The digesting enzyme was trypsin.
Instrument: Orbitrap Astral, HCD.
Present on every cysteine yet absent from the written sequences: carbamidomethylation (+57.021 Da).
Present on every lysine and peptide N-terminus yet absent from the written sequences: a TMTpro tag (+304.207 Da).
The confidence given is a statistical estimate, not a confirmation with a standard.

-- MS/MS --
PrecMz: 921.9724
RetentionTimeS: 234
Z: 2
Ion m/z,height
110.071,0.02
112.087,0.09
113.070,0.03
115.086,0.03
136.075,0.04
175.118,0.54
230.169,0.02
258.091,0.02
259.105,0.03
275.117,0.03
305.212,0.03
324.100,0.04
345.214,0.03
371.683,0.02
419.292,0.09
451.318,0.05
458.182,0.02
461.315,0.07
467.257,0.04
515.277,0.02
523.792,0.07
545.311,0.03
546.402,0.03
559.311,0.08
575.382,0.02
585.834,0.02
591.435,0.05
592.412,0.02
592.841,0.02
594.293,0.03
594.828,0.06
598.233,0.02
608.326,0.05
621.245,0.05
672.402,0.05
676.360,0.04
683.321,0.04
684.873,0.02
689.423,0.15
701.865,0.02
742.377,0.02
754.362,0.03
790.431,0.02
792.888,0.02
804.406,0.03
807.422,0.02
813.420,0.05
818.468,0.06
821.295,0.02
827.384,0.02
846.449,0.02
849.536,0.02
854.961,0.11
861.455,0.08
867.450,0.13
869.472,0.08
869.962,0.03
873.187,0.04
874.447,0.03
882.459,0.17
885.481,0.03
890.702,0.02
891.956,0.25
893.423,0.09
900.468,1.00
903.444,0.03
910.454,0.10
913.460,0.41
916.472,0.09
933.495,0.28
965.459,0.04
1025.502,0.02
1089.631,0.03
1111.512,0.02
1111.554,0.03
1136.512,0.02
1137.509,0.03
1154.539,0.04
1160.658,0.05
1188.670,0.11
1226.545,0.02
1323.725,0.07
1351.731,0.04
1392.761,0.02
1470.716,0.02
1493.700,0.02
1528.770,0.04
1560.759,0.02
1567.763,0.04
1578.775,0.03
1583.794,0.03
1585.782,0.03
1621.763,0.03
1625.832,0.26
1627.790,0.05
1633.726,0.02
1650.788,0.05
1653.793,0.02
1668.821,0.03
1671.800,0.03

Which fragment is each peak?
175.118: y1
910.454: y7
461.315: b1
689.423: b3
818.468: b4
933.495: b5
523.792: b6^2
559.311: b7^2
594.828: b8^2
1351.731: b9
676.360: b9^2
1668.821: b11
893.423: y7-NH3
1136.512: y9-H2O
1137.509: y9-NH3
672.402: b3-NH3
916.472: b5-NH3
515.277: b6-NH3^2
546.402: a2
1323.725: a9
913.460: precursor-NH3^2
112.087: imm(R-NH3)
136.075: imm(Y)
305.212: intact tag

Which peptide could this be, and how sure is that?
RLDEDLAAYCR[+0.9840]R
Conf.: 90%

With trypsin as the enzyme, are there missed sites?
1: after R1.